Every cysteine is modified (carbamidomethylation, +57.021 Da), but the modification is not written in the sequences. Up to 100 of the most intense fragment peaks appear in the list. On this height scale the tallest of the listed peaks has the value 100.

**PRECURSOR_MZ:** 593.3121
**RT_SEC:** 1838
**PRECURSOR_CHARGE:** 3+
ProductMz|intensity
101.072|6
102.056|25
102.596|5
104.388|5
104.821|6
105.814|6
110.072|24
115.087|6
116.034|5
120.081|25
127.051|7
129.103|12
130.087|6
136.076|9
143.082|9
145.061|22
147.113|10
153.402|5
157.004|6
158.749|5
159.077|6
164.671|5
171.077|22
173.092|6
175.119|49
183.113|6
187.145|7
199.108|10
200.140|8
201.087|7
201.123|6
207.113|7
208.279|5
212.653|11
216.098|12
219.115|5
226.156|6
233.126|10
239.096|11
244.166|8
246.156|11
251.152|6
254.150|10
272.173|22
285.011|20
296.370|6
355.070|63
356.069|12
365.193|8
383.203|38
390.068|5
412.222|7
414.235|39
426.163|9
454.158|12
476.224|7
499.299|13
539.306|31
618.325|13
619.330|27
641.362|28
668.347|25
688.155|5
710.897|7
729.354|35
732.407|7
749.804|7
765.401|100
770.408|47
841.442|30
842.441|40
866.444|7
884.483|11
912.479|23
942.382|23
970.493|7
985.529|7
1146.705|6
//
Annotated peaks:
765.401  y7
175.119  y1
770.408  b6
383.203  y7^2
539.306  y5
841.442  b7
641.362  b5
102.056  imm E
668.347  y6
110.072  imm H
912.479  b8
884.483  a8
365.193  internal GHAV
866.444  y8
412.222  b7-18^2
Ranking:
  RLELEEAATPEGHAVR (0.99)
Modifications: none
Calculated monoisotopic mass: 1776.9119 Da
Precursor mass error: +1.5 ppm
Share of listed intensity explained: 38%
Species: Homo sapiens
Residues the ladder does not order: R1-E5, G12-V15

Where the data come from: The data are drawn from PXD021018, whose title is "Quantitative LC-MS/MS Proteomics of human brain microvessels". Species sampled: Homo sapiens. Experimental condition: material: brain microvessels; extract: tryptic peptides (FASP). Protein digestion was performed with trypsin. How were the spectra acquired? On Q Exactive HF, using HCD.